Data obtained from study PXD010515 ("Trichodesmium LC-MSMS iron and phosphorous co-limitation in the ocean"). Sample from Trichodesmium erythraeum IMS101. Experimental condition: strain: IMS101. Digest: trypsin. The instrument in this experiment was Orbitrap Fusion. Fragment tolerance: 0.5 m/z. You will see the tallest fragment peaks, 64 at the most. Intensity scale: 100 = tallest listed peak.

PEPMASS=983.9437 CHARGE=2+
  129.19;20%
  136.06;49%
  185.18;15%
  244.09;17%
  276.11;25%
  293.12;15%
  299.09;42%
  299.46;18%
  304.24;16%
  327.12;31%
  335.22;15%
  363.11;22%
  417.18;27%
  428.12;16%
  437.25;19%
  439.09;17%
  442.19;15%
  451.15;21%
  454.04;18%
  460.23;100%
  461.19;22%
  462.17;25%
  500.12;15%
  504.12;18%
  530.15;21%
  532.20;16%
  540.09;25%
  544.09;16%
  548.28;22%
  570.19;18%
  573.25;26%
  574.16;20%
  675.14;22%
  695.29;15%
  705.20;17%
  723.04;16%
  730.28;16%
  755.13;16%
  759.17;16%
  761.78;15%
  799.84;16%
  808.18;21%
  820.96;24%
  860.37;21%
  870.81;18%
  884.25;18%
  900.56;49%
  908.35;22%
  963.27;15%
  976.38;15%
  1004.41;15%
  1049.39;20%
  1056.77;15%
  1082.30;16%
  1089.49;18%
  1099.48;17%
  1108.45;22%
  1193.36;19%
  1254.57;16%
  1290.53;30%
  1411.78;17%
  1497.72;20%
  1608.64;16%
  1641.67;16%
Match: YYSTYEEESEILPSEK (medium)
Observed mass: 1965.873 Da
Assignments: [(276.11, "y2"), (299.09, "a2"), (327.12, "b2"), (363.11, "y3"), (442.19, "y4-18"), (460.23, "y4"), (461.19, "y4 M+1"), (573.25, "y5"), (820.96, "y14^2"), (908.35, "a7")]